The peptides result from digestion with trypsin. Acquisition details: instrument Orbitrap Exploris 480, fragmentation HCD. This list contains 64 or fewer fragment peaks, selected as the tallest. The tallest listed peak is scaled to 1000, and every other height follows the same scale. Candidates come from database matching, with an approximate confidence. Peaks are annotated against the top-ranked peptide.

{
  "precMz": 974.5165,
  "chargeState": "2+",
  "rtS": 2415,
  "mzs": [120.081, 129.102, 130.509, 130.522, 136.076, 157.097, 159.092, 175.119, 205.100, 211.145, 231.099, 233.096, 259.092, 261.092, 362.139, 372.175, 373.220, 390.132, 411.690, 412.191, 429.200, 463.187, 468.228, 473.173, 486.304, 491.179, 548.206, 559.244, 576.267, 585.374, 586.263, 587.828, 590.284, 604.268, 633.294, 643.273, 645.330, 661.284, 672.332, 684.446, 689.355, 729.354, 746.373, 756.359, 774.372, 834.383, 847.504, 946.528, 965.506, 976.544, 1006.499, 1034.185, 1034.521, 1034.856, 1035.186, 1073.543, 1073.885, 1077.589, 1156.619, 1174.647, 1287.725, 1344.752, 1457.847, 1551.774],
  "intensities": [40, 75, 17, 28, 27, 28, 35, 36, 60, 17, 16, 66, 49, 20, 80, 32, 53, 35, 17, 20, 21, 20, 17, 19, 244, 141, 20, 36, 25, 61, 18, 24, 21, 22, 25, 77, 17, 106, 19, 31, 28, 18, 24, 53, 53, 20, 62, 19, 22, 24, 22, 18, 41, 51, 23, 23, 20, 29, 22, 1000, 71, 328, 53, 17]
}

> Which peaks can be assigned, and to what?
175.119 → y1 +R
486.304 → y4 +PLT
585.374 → y5 +V
684.446 → y6 +V
847.504 → y7 +Y
976.544 → y8 +E
1077.589 → y9 +T
1174.647 → y10 +P
587.828 → y10++
1287.725 → y11 +L
1344.752 → y12 +G
1457.847 → y13 +I
233.096 → b2 +TM
362.139 → b3 +E
491.179 → b4 +E
604.268 → b5 +I
661.284 → b6 +G
774.372 → b7 +L
473.173 → b4-H2O
643.273 → b6-H2O
756.359 → b7-H2O
205.100 → a2
463.187 → a4
576.267 → a5
633.294 → a6
746.373 → a7
965.506 → precursor-H2O++
211.145 → int LP
231.099 → int TE
259.092 → int EE
261.092 → int ME
372.175 → int EEI
390.132 → int MEE
429.200 → int EEIG
590.284 → int PTEYV
689.355 → int PTEYVV
136.076 → imm(Y)

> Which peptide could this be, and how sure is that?
TMEEIGLPTEYVVPLTR - 90%

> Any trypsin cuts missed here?
Count: 0.

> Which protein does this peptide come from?
Twitching motility protein (Amuc_0165, B2ULW5), residues 112 to 128.

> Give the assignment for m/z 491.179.
Ion b4 is the peak at m/z 491.179: the first 4 residues (TMEE), charge 1+.